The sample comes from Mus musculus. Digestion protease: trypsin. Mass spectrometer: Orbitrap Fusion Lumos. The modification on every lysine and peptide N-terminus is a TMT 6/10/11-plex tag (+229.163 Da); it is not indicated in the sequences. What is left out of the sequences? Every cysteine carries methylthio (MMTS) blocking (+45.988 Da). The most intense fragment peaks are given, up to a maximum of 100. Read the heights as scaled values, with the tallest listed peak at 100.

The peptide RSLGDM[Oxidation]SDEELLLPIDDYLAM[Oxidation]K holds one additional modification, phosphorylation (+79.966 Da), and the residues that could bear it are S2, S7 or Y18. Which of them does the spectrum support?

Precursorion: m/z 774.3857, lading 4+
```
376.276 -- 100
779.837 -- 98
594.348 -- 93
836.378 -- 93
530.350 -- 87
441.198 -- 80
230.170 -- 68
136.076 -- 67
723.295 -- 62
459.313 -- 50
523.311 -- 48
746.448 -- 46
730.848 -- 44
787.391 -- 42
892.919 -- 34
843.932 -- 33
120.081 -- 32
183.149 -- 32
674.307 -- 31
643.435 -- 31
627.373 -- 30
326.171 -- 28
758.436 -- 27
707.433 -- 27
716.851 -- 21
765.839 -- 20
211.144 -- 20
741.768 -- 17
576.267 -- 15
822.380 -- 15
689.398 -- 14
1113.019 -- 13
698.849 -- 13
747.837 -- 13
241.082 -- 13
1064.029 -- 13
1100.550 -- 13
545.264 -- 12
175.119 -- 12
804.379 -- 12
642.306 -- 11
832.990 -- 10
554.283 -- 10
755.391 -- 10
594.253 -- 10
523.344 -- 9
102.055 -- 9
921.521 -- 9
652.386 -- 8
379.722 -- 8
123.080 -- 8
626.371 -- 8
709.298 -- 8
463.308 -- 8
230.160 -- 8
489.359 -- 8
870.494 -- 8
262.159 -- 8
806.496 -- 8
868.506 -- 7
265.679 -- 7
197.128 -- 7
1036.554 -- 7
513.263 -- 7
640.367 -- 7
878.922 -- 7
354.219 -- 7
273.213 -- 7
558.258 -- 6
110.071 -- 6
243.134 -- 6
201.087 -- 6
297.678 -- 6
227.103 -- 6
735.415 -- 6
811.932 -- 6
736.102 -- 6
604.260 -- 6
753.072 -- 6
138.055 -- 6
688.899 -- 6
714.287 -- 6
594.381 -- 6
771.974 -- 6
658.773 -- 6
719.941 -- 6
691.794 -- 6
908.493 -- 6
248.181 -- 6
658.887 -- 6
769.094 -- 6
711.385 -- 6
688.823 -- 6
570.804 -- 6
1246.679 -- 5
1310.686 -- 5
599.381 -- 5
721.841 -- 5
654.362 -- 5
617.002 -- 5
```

The site turns out to be S7: RSLGDM[Oxidation]S[Phospho]DEELLLPIDDYLAM[Oxidation]K. b5++ at 379.722 and b5 at 758.436 will fit S7 but will not fit S2. Localization to S7 is in line with b10++ at 723.295, b11++ at 779.837 and b12++ at 836.378; localization to Y18 is not.

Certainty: 99%
Ion assignments:
imm E 102.055
imm Y 136.076
int. LP-CO 183.149
int. LP 211.144
y2-CH4SO++ 230.160
tag ion 230.170
int. EL 243.134
y2++ 262.159
y3-CH4SO++ 265.679
y3++ 297.678
int. PID 326.171
y4++ 354.219
y1 376.276
b5++ 379.722
int. PIDD 441.198
y2-CH4SO 459.313
y2 523.311
y3-CH4SO 530.350
b8-H3PO4++ 545.264
b8++ 594.253
y3 594.348
int. PIDDY 604.260
y4-CH4SO 643.435
b9++ 658.773
b10-H3PO4++ 674.307
y4 707.433
b10-H2O++ 714.287
b10++ 723.295
b11-H3PO4++ 730.848
b5 758.436
b11++ 779.837
b12-H3PO4++ 787.391
y5-CH4SO 806.496
b12++ 836.378
b13-H3PO4++ 843.932
y5 870.494
b13++ 892.919
y6-CH4SO 921.521
y7-CH4SO 1036.554
b17-H3PO4++ 1064.029
y7 1100.550
b17++ 1113.019
y9 1310.686